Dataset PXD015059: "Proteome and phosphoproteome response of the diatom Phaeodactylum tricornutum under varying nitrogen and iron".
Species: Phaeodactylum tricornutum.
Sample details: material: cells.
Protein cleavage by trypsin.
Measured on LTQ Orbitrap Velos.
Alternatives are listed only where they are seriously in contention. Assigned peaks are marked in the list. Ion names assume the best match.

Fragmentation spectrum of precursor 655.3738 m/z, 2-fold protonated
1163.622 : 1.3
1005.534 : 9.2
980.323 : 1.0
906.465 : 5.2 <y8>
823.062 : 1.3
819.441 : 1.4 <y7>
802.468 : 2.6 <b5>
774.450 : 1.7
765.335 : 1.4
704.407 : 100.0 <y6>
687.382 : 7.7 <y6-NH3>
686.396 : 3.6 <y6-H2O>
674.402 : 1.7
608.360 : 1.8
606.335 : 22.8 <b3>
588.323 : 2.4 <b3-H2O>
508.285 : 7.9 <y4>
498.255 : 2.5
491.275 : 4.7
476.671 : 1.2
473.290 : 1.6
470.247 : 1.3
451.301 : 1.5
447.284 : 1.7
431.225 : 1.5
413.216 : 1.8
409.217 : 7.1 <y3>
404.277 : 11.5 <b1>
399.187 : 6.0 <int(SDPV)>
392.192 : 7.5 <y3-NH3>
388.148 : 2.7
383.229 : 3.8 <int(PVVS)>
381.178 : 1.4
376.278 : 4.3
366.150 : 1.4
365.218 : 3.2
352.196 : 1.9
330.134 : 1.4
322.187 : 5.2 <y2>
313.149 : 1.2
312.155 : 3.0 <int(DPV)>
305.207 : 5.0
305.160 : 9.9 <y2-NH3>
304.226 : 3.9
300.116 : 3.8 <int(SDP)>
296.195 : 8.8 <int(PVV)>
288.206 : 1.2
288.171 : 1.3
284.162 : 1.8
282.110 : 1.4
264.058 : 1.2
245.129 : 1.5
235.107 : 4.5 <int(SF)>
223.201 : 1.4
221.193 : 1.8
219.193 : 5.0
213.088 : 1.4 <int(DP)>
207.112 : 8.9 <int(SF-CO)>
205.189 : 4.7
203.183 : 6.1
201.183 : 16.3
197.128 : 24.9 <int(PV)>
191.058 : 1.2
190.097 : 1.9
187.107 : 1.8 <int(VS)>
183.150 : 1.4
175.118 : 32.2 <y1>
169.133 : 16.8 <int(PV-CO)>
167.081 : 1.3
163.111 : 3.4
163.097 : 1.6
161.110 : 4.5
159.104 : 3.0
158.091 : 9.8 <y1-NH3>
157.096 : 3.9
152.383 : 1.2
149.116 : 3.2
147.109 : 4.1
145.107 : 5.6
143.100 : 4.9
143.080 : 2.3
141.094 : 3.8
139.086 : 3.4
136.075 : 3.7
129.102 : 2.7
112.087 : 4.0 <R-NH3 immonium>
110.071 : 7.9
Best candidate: [+304.2054]-VSDPVVSFR
Certainty: 0.99
Close rivals: -
Chemical formula: C52[13C]7H96N15[15N]O17 | Theoretical neutral mass: 1308.7345 Da | Mass error: -1.1 ppm | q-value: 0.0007 | Source protein: Tr-type G domain-containing protein (PTTT1_LOCUS10886, A0A8J9X1A3) | Protein positions: 463-471 | Species: Phaeodactylum tricornutum | Observed mass: 1308.733 Da | Stretches of unproven order: P4-V5